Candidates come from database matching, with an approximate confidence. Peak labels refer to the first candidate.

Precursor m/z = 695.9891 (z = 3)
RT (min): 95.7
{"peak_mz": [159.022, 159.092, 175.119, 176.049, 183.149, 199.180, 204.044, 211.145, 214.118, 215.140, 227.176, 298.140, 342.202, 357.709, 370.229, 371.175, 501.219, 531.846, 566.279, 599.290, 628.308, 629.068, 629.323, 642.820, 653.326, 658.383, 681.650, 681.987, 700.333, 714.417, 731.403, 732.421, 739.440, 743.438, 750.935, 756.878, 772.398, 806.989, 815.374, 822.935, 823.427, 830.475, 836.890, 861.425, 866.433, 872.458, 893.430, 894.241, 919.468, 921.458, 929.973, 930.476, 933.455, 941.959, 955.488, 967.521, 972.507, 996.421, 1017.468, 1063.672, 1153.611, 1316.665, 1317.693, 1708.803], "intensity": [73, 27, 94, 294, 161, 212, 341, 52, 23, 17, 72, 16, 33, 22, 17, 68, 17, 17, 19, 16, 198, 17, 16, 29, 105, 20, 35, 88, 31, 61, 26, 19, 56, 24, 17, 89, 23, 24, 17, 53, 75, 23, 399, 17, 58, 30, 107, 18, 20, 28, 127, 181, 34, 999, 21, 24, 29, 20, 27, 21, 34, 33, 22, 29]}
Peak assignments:
175.12 y1
653.33 y5
866.43 y7
642.82 y10++
700.33 y11++
756.88 y12++
836.89 y13++
893.43 y14++
941.96 y15++
628.31 y15+++
204.04 b1
933.46 y15-NH3++
176.05 a1
183.15 int. PI-CO
211.15 int. PI
214.12 int. NV
371.18 int. PIC[Carbamidomethyl]
What it could be:
- [Carbamyl]-C[Carbamidomethyl]PIC[Carbamidomethyl]LDRFDNVSYLDR: high
Modified residues: carbamylation on the N-terminus, carbamidomethylation on C1 and carbamidomethylation on C4 | Elemental formula: C88H136N26O29S2 | Precursor error: +2.2 ppm | Source protein: E3 ubiquitin-protein ligase Topors (TOPORS, Q9NS56) | Location: 103-118 | Protein's organism: Homo sapiens | Residues whose order the peaks leave open: R7-D9, N10-V11, S12-D15
Looks chimeric with: LIDVTNIYWHSNVIIER (3+), giving b2 227.18, b3 342.20, y6 743.44, y7 830.48, y9 1153.61

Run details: The material is from Homo sapiens. Enzyme: trypsin. Ions fragmented via HCD.